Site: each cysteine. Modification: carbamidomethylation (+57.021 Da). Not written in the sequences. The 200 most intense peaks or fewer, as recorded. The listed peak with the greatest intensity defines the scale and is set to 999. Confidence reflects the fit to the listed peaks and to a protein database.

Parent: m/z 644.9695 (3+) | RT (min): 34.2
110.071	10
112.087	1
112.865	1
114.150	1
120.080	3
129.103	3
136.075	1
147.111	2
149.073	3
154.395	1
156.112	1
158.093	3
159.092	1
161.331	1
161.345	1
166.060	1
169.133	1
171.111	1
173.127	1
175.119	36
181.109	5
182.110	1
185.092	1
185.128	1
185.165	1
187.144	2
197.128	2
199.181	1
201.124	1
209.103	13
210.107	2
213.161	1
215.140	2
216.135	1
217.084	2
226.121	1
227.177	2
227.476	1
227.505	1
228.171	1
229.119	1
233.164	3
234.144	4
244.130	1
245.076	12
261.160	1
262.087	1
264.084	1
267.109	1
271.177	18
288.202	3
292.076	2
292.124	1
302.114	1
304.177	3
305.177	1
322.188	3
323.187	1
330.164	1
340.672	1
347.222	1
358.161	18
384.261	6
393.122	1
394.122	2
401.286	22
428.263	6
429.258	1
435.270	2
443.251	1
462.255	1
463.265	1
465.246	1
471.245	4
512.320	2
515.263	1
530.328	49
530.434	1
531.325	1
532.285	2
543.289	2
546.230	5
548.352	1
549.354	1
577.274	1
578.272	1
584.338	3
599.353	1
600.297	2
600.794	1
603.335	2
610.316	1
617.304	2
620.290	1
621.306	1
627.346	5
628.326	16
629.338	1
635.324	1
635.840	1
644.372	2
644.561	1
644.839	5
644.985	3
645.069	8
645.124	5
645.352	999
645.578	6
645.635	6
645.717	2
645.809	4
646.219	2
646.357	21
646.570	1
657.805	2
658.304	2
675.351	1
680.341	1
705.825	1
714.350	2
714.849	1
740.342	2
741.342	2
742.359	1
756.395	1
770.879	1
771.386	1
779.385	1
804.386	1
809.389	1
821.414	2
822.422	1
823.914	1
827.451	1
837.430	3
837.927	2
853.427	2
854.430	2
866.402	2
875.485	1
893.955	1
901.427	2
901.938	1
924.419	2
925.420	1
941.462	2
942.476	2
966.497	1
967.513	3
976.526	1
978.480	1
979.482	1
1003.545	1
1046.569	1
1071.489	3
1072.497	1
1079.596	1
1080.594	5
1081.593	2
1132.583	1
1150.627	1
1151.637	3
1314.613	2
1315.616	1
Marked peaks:
175.119 → y(1) +R
428.263 → y(4) +GPV
543.289 → y(5) +D
680.341 → y(6) +H
340.672 → y(6)++
809.389 → y(7) +E
924.419 → y(8) +D
1071.489 → y(9) +F
600.297 → y(10)++ +K
1314.613 → y(11) +D
657.805 → y(11)++
714.350 → y(12)++ +I
770.879 → y(13)++ +L
821.414 → y(14)++ +T
901.427 → y(15)++ +C
292.076 → b(2) +MC
393.122 → b(3) +T
158.093 → y(1)-NH3
705.825 → y(12)-NH3++
264.084 → a(2)
443.251 → int(TLID)
110.071 → immonium H
112.087 → immonium R-NH3
120.080 → immonium F
600.794 → y(10)++ isotope
658.304 → y(11)++ isotope
714.849 → y(12)++ isotope
771.386 → y(13)++ isotope
925.420 → y(8) isotope
1072.497 → y(9) isotope
1315.616 → y(11) isotope
Sequence: MCTLIDKFDEHDGPVR
Estimated confidence: very strong
Precursor error: -0.2 ppm; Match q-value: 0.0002; From protein: Coatomer subunit alpha (COPA, Q27954); Protein's organism: Bos taurus; Precursor neutral mass: 1931.887 Da
Probably mixed in: HALIIYDDLSK, 2+, precursor 644.35. Ions: y(1) 147.111, b(2) 209.103, y(2) 234.144, b(3) 322.188, b(4) 435.270, y(4) 462.255, b(5) 548.352, y(6) 740.342, y(7) 853.427, y(9) 1079.596, y(10) 1150.627

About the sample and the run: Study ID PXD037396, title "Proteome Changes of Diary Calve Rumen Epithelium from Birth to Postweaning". In terms of species, the sample is from Bos taurus. Sample conditions: strain: Holstein; material: rumen epithelium. Enzymatic digestion was performed using trypsin. Instrument = Q Exactive HF; fragmentation = HCD.